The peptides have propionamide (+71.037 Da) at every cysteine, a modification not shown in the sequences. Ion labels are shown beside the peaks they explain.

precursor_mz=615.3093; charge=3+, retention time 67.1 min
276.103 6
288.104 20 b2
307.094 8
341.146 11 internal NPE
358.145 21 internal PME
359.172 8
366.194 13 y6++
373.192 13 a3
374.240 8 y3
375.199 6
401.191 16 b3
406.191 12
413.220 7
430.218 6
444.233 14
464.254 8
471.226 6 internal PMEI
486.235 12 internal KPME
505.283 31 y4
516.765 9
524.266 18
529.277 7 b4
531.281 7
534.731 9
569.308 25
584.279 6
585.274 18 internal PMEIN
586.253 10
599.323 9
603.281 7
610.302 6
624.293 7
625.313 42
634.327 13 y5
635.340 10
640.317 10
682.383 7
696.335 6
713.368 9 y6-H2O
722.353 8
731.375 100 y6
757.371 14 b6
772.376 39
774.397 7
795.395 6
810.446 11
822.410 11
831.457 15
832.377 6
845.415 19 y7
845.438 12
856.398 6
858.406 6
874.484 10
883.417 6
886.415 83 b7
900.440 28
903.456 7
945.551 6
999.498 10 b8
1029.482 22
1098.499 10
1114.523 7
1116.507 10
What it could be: {"[Formyl]-MQLKPMEINPEMLNK": "85%", "none of these": "15%"}
Error: +1.0 ppm; Bond coverage: 10 of 14; Species: Homo sapiens; Order not fixed by the main ion series: M1-Q2, P5-M6, L13-K15

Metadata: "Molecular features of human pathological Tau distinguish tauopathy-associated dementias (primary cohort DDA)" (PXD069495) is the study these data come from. The sample derives from Homo sapiens. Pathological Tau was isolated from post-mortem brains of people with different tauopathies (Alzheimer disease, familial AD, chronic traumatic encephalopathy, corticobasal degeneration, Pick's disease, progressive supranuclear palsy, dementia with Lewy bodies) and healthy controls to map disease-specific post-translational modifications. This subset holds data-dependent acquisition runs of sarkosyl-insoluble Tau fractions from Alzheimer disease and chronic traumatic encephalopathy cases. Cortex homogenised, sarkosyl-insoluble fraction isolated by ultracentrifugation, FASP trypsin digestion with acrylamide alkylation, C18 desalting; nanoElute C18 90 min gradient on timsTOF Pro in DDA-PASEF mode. Conditions of this sample: material: cerebral cortex; clinical group: Alzheimer disease; extract: sarkosyl-insoluble fraction. Digestion was done with trypsin. Measured on timsTOF Pro.